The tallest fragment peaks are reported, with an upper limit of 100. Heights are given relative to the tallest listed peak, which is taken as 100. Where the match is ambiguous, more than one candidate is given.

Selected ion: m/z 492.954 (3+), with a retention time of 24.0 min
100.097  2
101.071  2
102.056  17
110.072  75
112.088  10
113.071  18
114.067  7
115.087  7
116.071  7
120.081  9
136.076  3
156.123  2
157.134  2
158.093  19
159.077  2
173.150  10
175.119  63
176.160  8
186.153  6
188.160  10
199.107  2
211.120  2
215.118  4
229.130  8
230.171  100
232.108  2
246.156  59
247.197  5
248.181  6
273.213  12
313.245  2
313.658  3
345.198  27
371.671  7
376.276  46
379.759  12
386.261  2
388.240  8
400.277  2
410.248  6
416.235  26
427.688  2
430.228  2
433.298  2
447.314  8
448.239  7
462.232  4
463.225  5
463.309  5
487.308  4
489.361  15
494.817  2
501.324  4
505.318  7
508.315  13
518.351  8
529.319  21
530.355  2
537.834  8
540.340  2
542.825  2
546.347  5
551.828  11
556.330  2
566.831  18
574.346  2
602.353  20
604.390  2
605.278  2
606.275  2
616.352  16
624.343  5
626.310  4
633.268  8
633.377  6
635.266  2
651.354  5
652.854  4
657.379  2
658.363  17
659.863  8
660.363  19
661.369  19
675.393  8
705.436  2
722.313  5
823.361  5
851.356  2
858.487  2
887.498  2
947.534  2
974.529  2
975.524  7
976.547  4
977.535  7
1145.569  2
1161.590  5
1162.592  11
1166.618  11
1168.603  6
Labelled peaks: y1 (175.119), y2 (246.156), y4 (462.232), y5^2 (410.248), y8^2 (566.831), b1 (345.198), b2 (416.235), b3 (529.319), b4 (658.363), b5^2 (508.315), b6^2 (551.828), b7^2 (616.352), y1-NH3 (158.093), y2-NH3 (229.130), b6-H2O^2 (542.825), a2 (388.240), a3 (501.324), E immonium (102.056), R-NH3 immonium (112.088), intact tag (230.171)
Top candidate: [TMT6plex]-DALEK[TMT6plex]SEAR
Estimated confidence: firm, 99%
PTMs: a TMT 6/10/11-plex tag on the N-terminus and a TMT 6/10/11-plex tag on K5
Share of listed intensity explained: 44%
Order not fixed by the main ion series: none

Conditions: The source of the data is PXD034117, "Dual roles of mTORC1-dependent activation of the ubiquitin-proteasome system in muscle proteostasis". Sample species: Mus musculus. Recorded for this sample: material: skeletal muscle. Peptides were produced with trypsin as the protease. Data acquired on Q Exactive HF.